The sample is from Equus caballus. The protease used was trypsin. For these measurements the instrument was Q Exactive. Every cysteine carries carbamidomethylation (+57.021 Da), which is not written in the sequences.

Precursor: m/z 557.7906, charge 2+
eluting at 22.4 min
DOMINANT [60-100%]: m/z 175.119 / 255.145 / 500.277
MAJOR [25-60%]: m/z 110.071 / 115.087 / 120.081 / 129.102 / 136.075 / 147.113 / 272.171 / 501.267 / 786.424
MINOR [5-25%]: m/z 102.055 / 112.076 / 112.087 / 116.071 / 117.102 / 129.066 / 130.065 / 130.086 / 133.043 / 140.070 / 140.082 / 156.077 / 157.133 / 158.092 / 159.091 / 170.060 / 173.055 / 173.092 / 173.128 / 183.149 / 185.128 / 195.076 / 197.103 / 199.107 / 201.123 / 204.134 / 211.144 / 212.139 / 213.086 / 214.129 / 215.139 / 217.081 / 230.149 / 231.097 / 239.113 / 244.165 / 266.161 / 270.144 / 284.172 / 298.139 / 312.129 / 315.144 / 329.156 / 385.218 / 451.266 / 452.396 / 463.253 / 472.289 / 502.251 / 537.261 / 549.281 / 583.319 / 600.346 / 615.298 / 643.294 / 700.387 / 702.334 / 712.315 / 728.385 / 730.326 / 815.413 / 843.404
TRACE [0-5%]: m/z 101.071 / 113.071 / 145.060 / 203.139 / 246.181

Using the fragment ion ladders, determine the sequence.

Precursor at m/z 557.7906 and 2+, hence neutral mass 1113.567 Da.

y series, read from the C-terminus, starting from water plus a proton (19.018):
y1 175.119: +156.101 = R
y2 272.171: +97.052 = P
y4 472.289: +200.118 = a gap that fits L/I + S, or T + V (order open)
y5 600.346: +128.057 = Q
y6 786.424: +186.078 = W
Difference between MH+ and the last y ion: 328.15 = a gap that this step does not resolve

Take a proton (1.007) as the start and read the b series from the N-terminus:
b2 173.055: +172.048 = a gap that fits D + G (order open)
b3 329.156: +156.101 = R
b5 643.294: +314.138 = a gap that fits Q + W (order open)
b6 730.326: +87.032 = S
b7 843.404: +113.078 = L/I
Subtract the last b ion from the whole peptide (MH+, less water): 253.16 = a gap that fits P + R (order open)

Result: {172.048}RWQSLPR, incomplete where a mass is shown. Mass does not tell L from I, so L stands for either.

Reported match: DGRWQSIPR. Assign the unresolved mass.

172.048 = DG (calculated 172.048)
The whole peptide comes to 1113.568 Da, against 1113.567 measured.

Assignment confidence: very strong
Assignments:
y_8++: 500.277
y_1: 175.119
y_2-NH3: 255.145
y_6: 786.424
y_2: 272.171
b_6: 730.326
y_1-NH3: 158.092
a_7: 815.413
y_5: 600.346
imm(R-NH3): 112.087
imm(W): 159.091
y_4: 472.289
b_3-NH3: 312.129
b_2: 173.055
b_7: 843.404
b_3: 329.156
y_7-NH3++: 463.253
int(SI-CO): 173.128
prec-NH3++: 549.281
int(IP-CO): 183.149
int(SI): 201.123
y_5-NH3: 583.319
int(GR): 214.129
int(WQ): 315.144
b_6-H2O: 712.315
b_5: 643.294
a_5: 615.298
a_6: 702.334
int(IP): 211.144
imm(Q): 101.071
a_2: 145.060